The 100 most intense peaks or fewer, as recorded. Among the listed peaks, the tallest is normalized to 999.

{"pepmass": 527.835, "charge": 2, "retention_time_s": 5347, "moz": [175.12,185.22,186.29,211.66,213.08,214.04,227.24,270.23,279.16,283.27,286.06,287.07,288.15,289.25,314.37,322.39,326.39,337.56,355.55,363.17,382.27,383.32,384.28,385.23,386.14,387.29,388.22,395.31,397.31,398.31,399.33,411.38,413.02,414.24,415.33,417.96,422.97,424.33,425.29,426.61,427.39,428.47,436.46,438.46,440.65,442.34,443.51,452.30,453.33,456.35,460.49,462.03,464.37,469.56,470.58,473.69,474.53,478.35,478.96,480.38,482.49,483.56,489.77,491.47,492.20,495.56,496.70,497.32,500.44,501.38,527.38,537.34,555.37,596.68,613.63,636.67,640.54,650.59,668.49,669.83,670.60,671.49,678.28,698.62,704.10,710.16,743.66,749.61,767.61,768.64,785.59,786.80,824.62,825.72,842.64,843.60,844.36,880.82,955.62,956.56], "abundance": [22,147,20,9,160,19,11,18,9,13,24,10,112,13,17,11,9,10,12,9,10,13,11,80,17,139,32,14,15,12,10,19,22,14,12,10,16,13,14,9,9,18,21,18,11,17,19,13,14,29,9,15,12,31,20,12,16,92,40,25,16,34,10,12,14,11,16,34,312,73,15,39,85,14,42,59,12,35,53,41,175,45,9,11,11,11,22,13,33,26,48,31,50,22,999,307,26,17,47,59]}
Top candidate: VLGDGLLVLR
Estimated confidence: 0.99
PTMs: none | Formula: C48H87N13O13 | Calculated mass: 1053.6546 Da | Backbone bonds with an ion: 9 of 9 | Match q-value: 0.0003 | Neutral mass: 1053.655 Da
Ions assigned: 175.12 [y1+], 185.22 [a2+], 213.08 [b2+], 288.15 [y2+], 385.23 [b4+], 386.14 [b4+ isotope], 387.29 [y3+], 388.22 [y3+ isotope], 478.35 [y9++], 500.44 [y4+], 501.38 [y4+ isotope], 537.34 [b6-H2O+], 555.37 [b6+], 613.63 [y5+], 650.59 [b7-H2O+], 668.49 [b7+], 670.60 [y6+], 671.49 [y6+ isotope], 785.59 [y7+], 824.62 [y8-H2O+], 825.72 [y8-H2O+ isotope], 842.64 [y8+], 843.60 [y8+ isotope], 955.62 [y9+]

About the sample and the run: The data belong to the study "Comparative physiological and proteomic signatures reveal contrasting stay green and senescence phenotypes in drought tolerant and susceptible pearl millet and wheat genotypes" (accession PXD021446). Species in the dataset: Triticum aestivum and [Pennisetum] glaucum subsp. monodii. Comparative physiological and proteomic study of drought stress responses in drought-tolerant and susceptible genotypes of pearl millet (843-22B, ICTP8203) and wheat (White Fife, TRI 5630). Roots, leaves and seeds were collected from well-watered control and drought-stressed plants with four biological replicates per condition to define stay-green and senescence proteome signatures. Sample conditions: extract: total protein, SDS-PAGE pre-fractionated, in-gel tryptic digest. The digest was prepared with trypsin. Fragmentation by CID; spectra measured on LTQ Orbitrap Elite. Fragment tolerance: 0.5 m/z.